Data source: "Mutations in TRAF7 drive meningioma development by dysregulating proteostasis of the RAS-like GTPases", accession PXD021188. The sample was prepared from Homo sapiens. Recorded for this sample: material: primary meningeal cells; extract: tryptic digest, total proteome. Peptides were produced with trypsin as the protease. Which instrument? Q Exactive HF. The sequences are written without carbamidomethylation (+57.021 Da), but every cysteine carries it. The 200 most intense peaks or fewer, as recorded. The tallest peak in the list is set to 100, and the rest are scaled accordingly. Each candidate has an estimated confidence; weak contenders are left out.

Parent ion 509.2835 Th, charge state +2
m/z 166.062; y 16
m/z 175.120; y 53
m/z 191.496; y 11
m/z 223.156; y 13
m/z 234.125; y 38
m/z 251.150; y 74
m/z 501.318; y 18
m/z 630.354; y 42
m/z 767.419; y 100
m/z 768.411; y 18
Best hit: LHHENIVR
Est. probability: 99%
Not ruled out: none
PTMs: none
Calculated mass: 1016.5516 Da
Precursor error: +0.9 ppm
Explained intensity: 78%
Protein match: eIF-2-alpha kinase GCN2 (EIF2AK4, Q9P2K8)
Protein positions: 643-650
Measured neutral mass: 1016.552 Da
Residues the ladder does not order: L1-H2, N5-V7
Fragment annotation:
175.12 y1 +R
501.32 y4 +NIV
630.35 y5 +E
767.42 y6 +H
251.15 b2 +LH
223.16 a2